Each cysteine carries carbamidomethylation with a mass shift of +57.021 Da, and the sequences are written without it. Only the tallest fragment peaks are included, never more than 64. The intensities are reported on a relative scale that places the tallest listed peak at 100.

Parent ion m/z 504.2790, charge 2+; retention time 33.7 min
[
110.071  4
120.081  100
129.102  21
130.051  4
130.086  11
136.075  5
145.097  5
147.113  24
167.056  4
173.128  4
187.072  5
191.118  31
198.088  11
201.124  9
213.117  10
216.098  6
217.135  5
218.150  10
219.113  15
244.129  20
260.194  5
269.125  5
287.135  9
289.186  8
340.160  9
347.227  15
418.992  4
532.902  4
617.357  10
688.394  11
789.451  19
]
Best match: FATANGVSLK
How sure: near certain, 99%
Modified residues: none
Formula: C45H74N12O14
Calculated monoisotopic mass: 1006.5447 Da
Bond coverage: 6 of 9
Protein: Malate dehydrogenase (mdh, S7WLV6)
Taxon: Acinetobacter junii
Measured neutral mass: 1006.543 Da
Stretches of unproven order: F1-A2, N5-V7
Peak annotations:
120.08: imm(F)
129.10: y1-H2O
130.09: y1-NH3
147.11: y1
173.13: int. SL-CO
191.12: a2
201.12: int. SL
219.11: b2
244.13: int. ATA
260.19: y2
269.13: int. TAN-H2O
287.14: int. TAN
347.23: y3
617.36: y6
688.39: y7
789.45: y8

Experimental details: Proteins were proteolysed with trypsin. Data acquired on Q Exactive HF.